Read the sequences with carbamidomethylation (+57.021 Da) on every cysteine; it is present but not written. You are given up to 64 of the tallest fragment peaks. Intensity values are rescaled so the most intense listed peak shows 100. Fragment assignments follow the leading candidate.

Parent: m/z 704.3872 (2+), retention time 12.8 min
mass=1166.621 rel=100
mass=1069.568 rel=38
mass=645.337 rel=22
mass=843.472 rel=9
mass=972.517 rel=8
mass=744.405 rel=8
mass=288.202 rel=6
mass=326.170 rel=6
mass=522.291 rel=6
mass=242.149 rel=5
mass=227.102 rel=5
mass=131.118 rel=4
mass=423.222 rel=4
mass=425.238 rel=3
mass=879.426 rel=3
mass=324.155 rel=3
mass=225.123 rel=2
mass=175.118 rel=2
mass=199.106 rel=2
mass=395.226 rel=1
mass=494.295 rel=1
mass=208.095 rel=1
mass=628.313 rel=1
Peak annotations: y_1 (175.12); y_2 (288.20); y_5 (645.34); y_6 (744.41); y_7 (843.47); y_8 (972.52); y_9 (1069.57); y_10 (1166.62); b_2 (242.15); y_5-17 (628.31); b_2-17 (225.12); int PE-28 (199.11); int PE (227.10); int PPE (324.16); int PEV (326.17); int PPEV (423.22); int PEVV (425.24); int PPEVV (522.29)
Top hit: LQPPEVVPMELR
P(correct): 0.99
Lower-ranked matches: n/a
Mods: none
Observed mass: 1406.760 Da

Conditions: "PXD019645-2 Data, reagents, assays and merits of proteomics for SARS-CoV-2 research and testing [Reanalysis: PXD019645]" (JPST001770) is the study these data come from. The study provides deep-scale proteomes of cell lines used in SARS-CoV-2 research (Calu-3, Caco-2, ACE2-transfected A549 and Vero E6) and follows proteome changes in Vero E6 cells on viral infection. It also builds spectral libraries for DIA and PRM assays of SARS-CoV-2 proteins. The proteins underwent trypsin digestion. MS/MS acquired on Orbitrap Fusion Lumos.